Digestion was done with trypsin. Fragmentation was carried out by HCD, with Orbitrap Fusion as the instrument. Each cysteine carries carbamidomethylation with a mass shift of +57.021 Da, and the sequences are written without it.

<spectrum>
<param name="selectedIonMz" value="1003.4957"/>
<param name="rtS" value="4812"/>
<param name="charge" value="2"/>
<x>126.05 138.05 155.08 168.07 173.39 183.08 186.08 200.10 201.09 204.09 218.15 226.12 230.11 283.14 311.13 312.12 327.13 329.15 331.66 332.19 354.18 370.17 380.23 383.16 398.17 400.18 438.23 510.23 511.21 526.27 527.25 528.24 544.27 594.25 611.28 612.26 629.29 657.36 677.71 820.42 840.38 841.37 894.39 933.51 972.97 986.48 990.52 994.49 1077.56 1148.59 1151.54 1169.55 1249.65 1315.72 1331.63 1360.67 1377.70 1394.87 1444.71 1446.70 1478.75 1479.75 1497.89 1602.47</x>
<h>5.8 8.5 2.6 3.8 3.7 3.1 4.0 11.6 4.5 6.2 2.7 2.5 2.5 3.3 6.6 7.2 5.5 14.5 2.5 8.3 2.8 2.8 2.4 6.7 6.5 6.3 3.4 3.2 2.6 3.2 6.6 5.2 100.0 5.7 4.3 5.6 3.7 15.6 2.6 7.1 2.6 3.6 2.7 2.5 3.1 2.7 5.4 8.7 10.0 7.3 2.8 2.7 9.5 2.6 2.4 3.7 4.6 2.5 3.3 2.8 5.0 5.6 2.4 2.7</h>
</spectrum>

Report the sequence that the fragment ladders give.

From precursor m/z 1003.4957 and charge 2+, the neutral mass comes to 2004.977 Da.

y ions, from the C-terminus, starting at water plus a proton (19.018):
y2 218.15: +199.13 = a gap that fits A + K (order open)
y3 332.19: +114.04 = N
y5 544.27: +212.08 = a gap that fits D + P (order open)
y6 657.36: +113.09 = L/I
y7 820.42: +163.06 = Y
y8 933.51: +113.09 = L/I
y9 990.52: +57.01 = G
y10 1077.56: +87.04 = S
y11 1148.59: +71.03 = A
y12 1249.65: +101.06 = T
y13 1377.70: +128.05 = Q
y14 1478.75: +101.05 = T
Subtract the last y ion from the whole peptide (MH+): 527.23 = an unresolved gap

b ions in order from the N-terminus, measured from a proton (1.007):
b2 200.10: +199.09 = a gap that fits A + Q (order open)
b3 329.15: +129.05 = E
b4 400.18: +71.03 = A
b5 528.24: +128.06 = Q
b6 629.29: +101.05 = T

The steps fix [199.09]EAQTQTASGLYL[212.08]N[199.13], where a mass stands for residues that they leave open. Each L may be isoleucine.

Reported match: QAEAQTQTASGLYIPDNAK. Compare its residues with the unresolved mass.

199.09 = QA (calculated 199.096)
212.08 = PD (calculated 212.080)
199.13 = AK (calculated 199.132)
The peptide's calculated mass is 2004.975 Da.

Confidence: near certain, 99%
Ions assigned: 183.08 [b2-NH3], 200.10 [b2], 201.09 [int(AE)], 218.15 [y2], 230.11 [int(QT)], 311.13 [b3-H2O], 312.12 [b3-NH3], 327.13 [int(PDN)], 329.15 [b3], 332.19 [y3], 383.16 [b4-NH3], 398.17 [int(PDNA)], 400.18 [b4], 510.23 [b5-H2O], 511.21 [b5-NH3], 526.27 [y5-H2O], 527.25 [y5-NH3], 528.24 [b5], 544.27 [y5], 611.28 [b6-H2O], 612.26 [b6-NH3], 629.29 [b6], 657.36 [y6], 820.42 [y7], 840.38 [b8-H2O], 841.37 [b8-NH3], 933.51 [y8], 990.52 [y9], 994.49 [prec-H2O²⁺], 1077.56 [y10], 1148.59 [y11], 1169.55 [b12-NH3], 1249.65 [y12], 1331.63 [b13-H2O], 1360.67 [y13-NH3], 1377.70 [y13], 1444.71 [b14-H2O], 1478.75 [y14], 1479.75 [y14+i]